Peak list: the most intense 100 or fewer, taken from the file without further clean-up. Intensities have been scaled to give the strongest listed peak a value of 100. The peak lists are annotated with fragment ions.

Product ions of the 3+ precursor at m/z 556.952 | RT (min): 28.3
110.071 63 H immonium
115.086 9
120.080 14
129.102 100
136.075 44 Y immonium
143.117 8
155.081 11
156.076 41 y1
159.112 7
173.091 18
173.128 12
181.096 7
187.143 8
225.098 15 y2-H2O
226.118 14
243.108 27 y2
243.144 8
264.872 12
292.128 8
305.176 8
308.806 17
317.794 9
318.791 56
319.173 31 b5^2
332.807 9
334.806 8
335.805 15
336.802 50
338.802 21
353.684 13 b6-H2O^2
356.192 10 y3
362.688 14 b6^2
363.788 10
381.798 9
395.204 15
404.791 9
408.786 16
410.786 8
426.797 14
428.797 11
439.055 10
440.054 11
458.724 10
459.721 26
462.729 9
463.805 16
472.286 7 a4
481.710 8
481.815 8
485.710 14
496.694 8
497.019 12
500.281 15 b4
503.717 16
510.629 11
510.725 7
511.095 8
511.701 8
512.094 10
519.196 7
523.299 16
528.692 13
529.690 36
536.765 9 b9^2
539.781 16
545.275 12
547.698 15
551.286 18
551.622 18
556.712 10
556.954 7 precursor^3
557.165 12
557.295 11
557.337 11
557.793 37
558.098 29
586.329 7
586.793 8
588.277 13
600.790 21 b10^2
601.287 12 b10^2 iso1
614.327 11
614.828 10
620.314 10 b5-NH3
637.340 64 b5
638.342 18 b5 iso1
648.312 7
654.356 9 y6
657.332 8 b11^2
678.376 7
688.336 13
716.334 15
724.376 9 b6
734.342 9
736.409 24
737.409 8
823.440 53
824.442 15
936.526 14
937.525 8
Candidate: ERTIHSYQGQIISH (99%)
Modifications: none
Elemental formula: C72H113N23O23
Matched intensity: 27%
Backbone bonds with an ion: 9 of 13
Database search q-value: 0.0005
Species: Homo sapiens
Measured neutral mass: 1667.834 Da
Probably co-isolated: EANKYQISVNKYRG, 3+, precursor 557.30. Ions: y3 395.20, y4 523.30, b6 734.34, y6 736.41, y7 823.44, y8 936.53

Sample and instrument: Sample species: Homo sapiens. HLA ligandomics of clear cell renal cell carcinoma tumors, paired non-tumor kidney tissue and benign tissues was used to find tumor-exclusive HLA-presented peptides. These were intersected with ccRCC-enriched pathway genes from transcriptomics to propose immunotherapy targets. Recorded for this sample: material: tumor tissue; clinical group: clear cell renal cell carcinoma; extract: HLA class II peptides (Tü39 and L243 immunoprecipitation). No protease digestion was performed before the peptides were measured. The measurements used LTQ Orbitrap as the mass spectrometer and HCD for fragmentation.